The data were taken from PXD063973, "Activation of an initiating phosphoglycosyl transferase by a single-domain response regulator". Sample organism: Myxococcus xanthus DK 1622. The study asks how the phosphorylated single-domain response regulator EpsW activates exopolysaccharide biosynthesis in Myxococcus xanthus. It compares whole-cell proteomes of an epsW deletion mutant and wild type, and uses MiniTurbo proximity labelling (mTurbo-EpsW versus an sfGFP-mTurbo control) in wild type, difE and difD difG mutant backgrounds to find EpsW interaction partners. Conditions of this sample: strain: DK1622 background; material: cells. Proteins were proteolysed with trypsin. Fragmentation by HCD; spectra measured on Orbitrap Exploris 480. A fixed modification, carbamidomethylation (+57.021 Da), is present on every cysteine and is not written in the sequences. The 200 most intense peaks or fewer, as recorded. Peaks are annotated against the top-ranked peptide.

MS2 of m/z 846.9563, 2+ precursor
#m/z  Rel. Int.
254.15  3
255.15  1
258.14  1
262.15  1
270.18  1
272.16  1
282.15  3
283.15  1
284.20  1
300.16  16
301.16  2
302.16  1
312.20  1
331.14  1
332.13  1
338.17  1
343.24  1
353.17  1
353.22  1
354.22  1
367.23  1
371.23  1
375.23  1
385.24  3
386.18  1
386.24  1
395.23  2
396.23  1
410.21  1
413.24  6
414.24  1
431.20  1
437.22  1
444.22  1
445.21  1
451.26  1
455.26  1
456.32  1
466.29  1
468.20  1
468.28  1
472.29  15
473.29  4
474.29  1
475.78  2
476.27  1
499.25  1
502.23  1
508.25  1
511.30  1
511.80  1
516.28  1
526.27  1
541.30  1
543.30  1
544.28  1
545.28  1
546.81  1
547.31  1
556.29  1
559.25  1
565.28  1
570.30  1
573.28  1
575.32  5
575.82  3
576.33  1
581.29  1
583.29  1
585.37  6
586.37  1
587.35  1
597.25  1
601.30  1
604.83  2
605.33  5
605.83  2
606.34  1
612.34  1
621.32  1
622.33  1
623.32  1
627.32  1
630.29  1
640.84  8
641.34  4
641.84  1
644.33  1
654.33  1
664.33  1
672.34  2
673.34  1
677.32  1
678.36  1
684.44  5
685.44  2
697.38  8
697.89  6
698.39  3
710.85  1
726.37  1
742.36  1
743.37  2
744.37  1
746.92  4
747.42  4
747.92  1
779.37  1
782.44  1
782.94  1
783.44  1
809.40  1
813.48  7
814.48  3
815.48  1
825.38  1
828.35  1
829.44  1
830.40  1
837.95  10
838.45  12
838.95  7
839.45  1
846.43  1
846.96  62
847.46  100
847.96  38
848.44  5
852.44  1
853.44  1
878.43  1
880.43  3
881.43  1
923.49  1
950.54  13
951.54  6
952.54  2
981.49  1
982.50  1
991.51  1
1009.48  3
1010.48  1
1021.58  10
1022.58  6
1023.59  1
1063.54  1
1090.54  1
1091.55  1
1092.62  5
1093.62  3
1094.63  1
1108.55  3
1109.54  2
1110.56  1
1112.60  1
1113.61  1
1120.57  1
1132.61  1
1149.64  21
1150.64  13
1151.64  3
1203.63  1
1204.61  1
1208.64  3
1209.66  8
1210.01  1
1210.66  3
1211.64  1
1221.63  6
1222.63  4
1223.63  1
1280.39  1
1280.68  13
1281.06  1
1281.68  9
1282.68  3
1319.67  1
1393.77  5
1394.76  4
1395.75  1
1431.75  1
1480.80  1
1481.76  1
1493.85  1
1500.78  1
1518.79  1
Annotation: 262.15 = y2, 375.23 = y3, 472.29 = y4, 585.37 = y5, 684.44 = y6, 813.48 = y7, 950.54 = y8, 475.78 = y8^2+, 1021.58 = y9, 511.30 = y9^2+, 1092.62 = y10, 546.81 = y10^2+, 1149.64 = y11, 575.32 = y11^2+, 1280.68 = y12, 640.84 = y12^2+, 1393.77 = y13, 697.38 = y13^2+, 746.92 = y14^2+, 782.44 = y15^2+, 300.16 = b3, 413.24 = b4, 544.28 = b5, 601.30 = b6, 672.34 = b7, 743.37 = b8, 880.43 = b9, 1009.48 = b10, 1108.55 = b11, 1221.63 = b12, 1518.79 = b15, 455.26 = y4-NH3, 1132.61 = y11-NH3, 282.15 = b3-H2O, 395.23 = b4-H2O, 526.27 = b5-H2O, 583.29 = b6-H2O, 654.33 = b7-H2O, 1090.54 = b11-H2O, 1203.63 = b12-H2O, 1500.78 = b15-H2O, 272.16 = a3, 385.24 = a4, 516.28 = a5, 852.44 = a9, 981.49 = a10, 837.95 = prec-H2O^2+, 846.96 = prec^2+, 284.20 = int(AVL), 331.14 = int(MGAA), 437.22 = int(AHEV), 283.15 = b3-H2O M+1, 301.16 = b3 M+1, 396.23 = b4-H2O M+1, 414.24 = b4 M+1, 473.29 = y4 M+1, 474.29 = y4 M+2, 476.27 = y8^2+ M+1, 511.80 = y9^2+ M+1, 545.28 = b5 M+1, 547.31 = y10^2+ M+1, 575.82 = y11^2+ M+1, 586.37 = y5 M+1, 641.34 = y12^2+ M+1, 641.84 = y12^2+ M+2, 673.34 = b7 M+1, 685.44 = y6 M+1, 697.89 = y13^2+ M+1, 698.39 = y13^2+ M+2, 744.37 = b8 M+1, 747.42 = y14^2+ M+1, 747.92 = y14^2+ M+2, 782.94 = y15^2+ M+1, 783.44 = y15^2+ M+2, 814.48 = y7 M+1, 838.45 = prec-H2O^2+ M+1, 838.95 = prec-H2O^2+ M+2, 839.45 = prec-H2O^2+ M+3, 847.46 = prec^2+ M+1, 847.96 = prec^2+ M+2, 881.43 = b9 M+1, 951.54 = y8 M+1, 952.54 = y8 M+2, 1010.48 = b10 M+1, 1022.58 = y9 M+1, 1023.59 = y9 M+2, 1091.55 = b11-H2O M+1, 1093.62 = y10 M+1, 1094.63 = y10 M+2, 1150.64 = y11 M+1, 1151.64 = y11 M+2, 1222.63 = b12 M+1, 1223.63 = b12 M+2, 1281.68 = y12 M+1, 1282.68 = y12 M+2
Possible peptides: {"EAVLMGAAHEVLPLSR": "very high, 99%"}
Chemical formula: C74H125N21O22S; Monoisotopic mass: 1691.9029 Da; Matched intensity: 86%; Backbone bonds with an ion: 15 of 15; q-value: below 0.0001